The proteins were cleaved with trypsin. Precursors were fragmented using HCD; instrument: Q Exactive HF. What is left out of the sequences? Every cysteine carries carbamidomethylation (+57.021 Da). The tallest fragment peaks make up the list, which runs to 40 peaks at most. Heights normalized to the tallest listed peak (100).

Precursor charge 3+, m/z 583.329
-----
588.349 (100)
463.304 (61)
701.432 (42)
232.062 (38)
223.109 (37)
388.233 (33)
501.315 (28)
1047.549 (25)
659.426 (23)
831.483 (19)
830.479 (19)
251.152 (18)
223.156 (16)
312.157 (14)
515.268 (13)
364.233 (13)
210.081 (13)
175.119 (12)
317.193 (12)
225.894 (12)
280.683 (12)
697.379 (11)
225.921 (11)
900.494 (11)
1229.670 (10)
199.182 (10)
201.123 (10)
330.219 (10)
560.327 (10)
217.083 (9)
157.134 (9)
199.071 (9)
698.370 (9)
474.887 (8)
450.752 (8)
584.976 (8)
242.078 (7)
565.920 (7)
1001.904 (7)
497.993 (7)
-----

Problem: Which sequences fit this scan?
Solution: HIIVPVDGSEISLAAAR (99%)

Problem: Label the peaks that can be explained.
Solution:
- 175.119: y1
- 199.071: int. SE-18
- 201.123: int. IS
- 217.083: int. SE
- 223.156: a2
- 251.152: b2
- 280.683: b5(2+)
- 312.157: int. PVD
- 317.193: y3
- 330.219: b6(2+)
- 364.233: b3
- 388.233: y4
- 450.752: b9-18(2+)
- 463.304: b4
- 501.315: y5
- 515.268: b10-18(2+)
- 588.349: y6
- 659.426: b6
- 701.432: y7
- 830.479: y8
- 831.483: b8
- 900.494: b9-18
- 1047.549: b10
- 1229.670: b12-18

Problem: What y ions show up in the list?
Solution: y1, y3, y4, y5, y6, y7 and y8.

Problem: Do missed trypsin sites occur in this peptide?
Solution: Missed cleavages: none.

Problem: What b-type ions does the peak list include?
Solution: b2, b3, b4, b5, b6, b8 and b10.